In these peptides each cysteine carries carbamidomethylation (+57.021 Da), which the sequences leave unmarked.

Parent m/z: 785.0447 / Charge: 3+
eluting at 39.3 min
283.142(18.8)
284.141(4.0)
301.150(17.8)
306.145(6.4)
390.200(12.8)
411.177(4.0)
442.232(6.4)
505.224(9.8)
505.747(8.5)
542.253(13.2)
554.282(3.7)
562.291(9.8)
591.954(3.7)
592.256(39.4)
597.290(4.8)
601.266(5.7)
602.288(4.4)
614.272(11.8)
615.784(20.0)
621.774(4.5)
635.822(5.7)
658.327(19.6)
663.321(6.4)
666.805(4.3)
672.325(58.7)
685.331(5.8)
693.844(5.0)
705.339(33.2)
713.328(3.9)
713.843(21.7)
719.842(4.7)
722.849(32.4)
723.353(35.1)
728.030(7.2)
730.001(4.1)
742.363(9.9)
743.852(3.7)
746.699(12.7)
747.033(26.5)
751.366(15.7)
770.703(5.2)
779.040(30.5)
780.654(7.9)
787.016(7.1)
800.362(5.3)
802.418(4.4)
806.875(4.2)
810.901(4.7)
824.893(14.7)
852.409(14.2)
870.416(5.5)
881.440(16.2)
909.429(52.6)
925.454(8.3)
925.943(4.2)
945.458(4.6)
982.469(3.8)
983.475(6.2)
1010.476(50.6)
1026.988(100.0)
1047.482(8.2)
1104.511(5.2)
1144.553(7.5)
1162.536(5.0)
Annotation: y3 at 390.200 | y4 at 505.224 | y5 at 592.256 | y6 at 705.339 | y7 at 852.409 | y8 at 909.429 | y9 at 1010.476 | y9++ at 505.747 | y10++ at 562.291 | y11++ at 635.822 | y15++ at 870.416 | y18++ at 1026.988 | y20+++ at 746.699 | b3 at 301.150 | b6 at 614.272 | b7 at 742.363 | b10++ at 542.253 | b11++ at 615.784 | b12++ at 672.325 | b13++ at 722.849 | b14++ at 751.366 | b15++ at 824.893 | b16++ at 881.440 | b18++ at 982.469 | y16-H2O++ at 925.943 | b3-H2O at 283.142 | b12-H2O++ at 663.321 | b13-H2O++ at 713.843 | p-H2O+++ at 779.040 | int(TGF) at 306.145 | int(KPSE) at 442.232 | b13++ isotope at 723.353 | y20+++ isotope at 747.033
Top candidate: DGKPSEKPEDFLTGFISDENK
Estimated probability: 99%
Competing matches: none found
Elemental formula: C103H157N25O38
Precursor mass error: +0.1 ppm
Explained intensity: 80%
Cleavages seen: 13 of 20
Order taken from the database: G2-K3, P4-E6, P8-D10, E19-K21

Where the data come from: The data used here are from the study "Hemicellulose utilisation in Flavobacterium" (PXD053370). Organism: Flavobacterium sp. F52. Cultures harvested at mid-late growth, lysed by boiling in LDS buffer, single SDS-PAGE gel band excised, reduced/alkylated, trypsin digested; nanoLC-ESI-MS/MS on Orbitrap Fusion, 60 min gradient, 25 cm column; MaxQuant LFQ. The sample: strain: DSM2064 (UW101); material: whole cells; medium: minimal A medium with xyloglucan. Proteins were cut into peptides with trypsin. Instrument for these spectra: Orbitrap Fusion.